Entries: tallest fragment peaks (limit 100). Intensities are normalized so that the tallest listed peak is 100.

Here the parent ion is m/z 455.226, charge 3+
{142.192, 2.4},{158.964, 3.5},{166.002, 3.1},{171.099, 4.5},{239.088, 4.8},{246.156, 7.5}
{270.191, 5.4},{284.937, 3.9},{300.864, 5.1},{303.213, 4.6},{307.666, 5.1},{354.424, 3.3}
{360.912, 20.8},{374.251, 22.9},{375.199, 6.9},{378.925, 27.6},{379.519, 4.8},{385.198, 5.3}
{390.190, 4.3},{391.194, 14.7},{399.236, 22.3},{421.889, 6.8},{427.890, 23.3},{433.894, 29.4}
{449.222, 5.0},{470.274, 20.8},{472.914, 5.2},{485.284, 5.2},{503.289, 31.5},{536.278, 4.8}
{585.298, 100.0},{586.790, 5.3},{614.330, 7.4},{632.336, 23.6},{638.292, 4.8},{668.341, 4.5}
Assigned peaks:
303.213 y2
374.251 y3
503.289 y4
632.336 y5
390.190 y6^2+
270.191 b2
399.236 b3
470.274 b4
585.298 b5
485.284 y4-18
614.330 y5-18
307.666 y5-18^2+
433.894 precursor-64^3+
449.222 precursor-18^3+
Best hit: RIEADM[Oxidation]EEARK
Chance of being right: 99%
Alternatives: n/a
Chemical formula: C54H94N18O21S
Calculated monoisotopic mass: 1362.6562 Da
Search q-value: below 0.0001

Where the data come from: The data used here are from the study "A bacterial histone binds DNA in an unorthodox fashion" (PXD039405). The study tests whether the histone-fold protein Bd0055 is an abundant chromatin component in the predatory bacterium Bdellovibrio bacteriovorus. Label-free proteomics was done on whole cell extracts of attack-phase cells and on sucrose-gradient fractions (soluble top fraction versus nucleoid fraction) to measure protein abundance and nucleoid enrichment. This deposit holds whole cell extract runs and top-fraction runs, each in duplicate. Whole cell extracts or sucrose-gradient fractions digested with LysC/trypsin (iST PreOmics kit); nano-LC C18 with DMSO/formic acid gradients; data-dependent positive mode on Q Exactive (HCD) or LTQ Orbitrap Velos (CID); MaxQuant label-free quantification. Recorded for this sample: organism: Bdellovibrio bacteriovorus; material: cells; extract: whole cell extract; method: Q Exactive, HCD, 120 min gradient. Digestion: trypsin. MS/MS fragmentation: HCD.